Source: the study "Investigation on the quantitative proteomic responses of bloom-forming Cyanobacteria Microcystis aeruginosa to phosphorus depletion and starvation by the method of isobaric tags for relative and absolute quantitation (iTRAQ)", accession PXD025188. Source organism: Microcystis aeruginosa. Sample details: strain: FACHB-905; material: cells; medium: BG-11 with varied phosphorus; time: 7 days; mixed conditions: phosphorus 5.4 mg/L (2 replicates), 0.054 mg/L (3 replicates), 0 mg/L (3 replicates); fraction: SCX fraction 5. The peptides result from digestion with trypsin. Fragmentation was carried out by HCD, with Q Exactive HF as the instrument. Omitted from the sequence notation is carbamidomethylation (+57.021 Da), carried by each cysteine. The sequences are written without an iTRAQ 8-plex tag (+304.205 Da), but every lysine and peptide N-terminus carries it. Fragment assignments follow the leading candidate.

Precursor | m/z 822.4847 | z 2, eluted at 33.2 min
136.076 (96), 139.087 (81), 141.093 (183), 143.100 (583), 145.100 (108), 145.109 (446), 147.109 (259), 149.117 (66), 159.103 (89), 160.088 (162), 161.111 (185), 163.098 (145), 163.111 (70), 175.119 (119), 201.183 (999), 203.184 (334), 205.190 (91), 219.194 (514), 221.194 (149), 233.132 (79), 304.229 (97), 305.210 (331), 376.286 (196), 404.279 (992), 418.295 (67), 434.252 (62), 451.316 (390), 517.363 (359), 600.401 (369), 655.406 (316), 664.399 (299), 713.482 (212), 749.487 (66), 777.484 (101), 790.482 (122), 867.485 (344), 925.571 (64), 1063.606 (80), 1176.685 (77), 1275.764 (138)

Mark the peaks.
451.316 y1 +K, 655.406 y3 +GF, 867.485 y5 +PD, 404.279 b1 +V, 517.363 b2 +L, 664.399 b3 +M[Oxidation], 777.484 b4 +L, 1063.606 y7-CH4SO, 1176.685 y8-CH4SO, 600.401 b3-CH4SO, 713.482 b4-CH4SO, 376.286 a1, 749.487 a4, 790.482 precursor-CH4SO^2, 305.210 intact tag

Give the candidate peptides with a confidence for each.
VLM[Oxidation]LPDGFK - very high, 99%

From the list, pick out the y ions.
y1, y3 and y5.

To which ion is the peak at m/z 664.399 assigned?
m/z 664.399 is assigned as b3, that is, the first 3 residues (VLM), charge 1+.